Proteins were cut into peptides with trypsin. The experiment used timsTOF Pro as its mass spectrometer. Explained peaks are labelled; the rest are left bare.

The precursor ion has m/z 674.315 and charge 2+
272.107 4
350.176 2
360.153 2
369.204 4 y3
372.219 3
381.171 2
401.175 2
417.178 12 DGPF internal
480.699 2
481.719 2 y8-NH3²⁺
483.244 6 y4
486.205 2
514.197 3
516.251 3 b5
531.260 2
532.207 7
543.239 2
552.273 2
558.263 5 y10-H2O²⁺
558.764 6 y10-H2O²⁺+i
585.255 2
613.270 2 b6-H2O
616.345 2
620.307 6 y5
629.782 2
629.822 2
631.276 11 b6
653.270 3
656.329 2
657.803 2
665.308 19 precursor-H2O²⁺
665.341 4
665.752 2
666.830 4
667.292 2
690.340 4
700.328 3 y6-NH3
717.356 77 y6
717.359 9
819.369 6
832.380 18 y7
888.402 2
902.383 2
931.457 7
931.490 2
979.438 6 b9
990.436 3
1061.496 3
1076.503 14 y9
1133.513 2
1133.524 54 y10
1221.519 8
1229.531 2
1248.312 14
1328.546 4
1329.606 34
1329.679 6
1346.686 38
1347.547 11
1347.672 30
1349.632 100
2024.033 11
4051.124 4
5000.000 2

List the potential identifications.
  VDGPFDPHNGHR (prob. 0.99)

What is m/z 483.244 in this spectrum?
The annotation at m/z 483.244 is y4, which stands for the last 4 residues (NGHR), charge 1+.

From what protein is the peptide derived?
G-protein coupled receptors family 1 profile domain-containing protein (XAT740_LOCUS27070, A0A815B3F8, Adineta ricciae), residues 93 to 104 (shared; other genes: 5).